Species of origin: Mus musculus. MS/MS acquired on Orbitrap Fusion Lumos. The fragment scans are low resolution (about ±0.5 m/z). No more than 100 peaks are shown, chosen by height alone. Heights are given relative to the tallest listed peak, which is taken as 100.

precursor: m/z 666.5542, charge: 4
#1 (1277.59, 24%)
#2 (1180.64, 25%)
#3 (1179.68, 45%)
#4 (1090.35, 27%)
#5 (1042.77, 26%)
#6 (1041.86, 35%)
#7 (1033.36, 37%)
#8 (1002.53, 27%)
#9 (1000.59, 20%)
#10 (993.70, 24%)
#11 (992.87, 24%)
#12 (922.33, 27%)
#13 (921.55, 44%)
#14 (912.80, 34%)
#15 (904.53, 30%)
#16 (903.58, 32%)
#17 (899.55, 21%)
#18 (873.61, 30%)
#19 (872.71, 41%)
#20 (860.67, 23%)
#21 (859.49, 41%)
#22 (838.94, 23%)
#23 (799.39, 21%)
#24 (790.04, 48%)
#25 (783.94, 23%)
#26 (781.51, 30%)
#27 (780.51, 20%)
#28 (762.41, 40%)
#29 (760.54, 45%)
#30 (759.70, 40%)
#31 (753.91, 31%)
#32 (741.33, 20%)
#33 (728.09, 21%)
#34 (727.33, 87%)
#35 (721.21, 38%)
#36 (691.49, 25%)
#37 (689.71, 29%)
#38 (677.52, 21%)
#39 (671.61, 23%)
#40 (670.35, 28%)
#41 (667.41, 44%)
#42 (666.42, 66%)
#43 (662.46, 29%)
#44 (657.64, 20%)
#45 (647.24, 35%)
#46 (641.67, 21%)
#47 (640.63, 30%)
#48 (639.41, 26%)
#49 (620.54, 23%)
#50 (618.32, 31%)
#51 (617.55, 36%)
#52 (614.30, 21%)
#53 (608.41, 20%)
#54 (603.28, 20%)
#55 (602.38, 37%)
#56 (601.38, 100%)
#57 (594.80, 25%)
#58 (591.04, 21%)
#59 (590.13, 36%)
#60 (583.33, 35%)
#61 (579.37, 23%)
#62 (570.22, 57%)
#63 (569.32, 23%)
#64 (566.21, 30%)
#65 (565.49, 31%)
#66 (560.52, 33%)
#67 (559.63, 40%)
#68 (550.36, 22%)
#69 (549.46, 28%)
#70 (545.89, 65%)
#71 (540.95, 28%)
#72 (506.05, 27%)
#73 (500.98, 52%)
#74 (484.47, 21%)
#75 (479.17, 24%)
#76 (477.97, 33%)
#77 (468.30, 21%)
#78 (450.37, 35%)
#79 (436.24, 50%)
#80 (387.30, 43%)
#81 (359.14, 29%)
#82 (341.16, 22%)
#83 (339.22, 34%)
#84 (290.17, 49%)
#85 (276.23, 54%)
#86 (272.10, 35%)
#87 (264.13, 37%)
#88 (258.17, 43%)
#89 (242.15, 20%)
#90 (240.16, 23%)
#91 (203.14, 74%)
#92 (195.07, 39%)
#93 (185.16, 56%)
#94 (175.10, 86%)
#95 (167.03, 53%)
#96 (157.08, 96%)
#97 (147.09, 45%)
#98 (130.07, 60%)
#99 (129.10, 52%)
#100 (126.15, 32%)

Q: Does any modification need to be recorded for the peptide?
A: The answer is yes: phosphorylation on S20.

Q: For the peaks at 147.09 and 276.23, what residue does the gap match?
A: The spacing of 129.14 matches glutamate (E), whose residue mass is 129.04.

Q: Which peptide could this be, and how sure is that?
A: MASPPPSGPPSAAHTPFHQS(ph)PVEEK
ID confidence: 99%

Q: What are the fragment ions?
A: 601.38 is y5, 175.10 is a2, 203.14 is b2, 185.16 is b2-H2O, 276.23 is y2, 290.17 is b3, 147.09 is y1, 921.55 is y16^2, 387.30 is b4, 602.38 is y5 isotope, 1033.36 is y8, 647.24 is y17^3, 670.35 is y6-H3PO4, 1090.35 is y21-H3PO4^2 or y20^2, 506.05 is y12^3, 639.41 is y10^2, 1277.59 is y10, 468.30 is y8-H3PO4^2, 780.51 is y14-H3PO4^2

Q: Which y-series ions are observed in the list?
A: y1, y2, y5, y8, y10, y12, y16 and y17.

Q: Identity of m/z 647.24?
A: mz=647.24; ion=y17^3; description=the last 17 residues (PPSAAHTPFHQSPVEEK), charge 3+

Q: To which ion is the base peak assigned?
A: m/z 601.38 represents y5, namely the last 5 residues (PVEEK), charge 1+.

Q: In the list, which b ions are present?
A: b2, b3 and b4.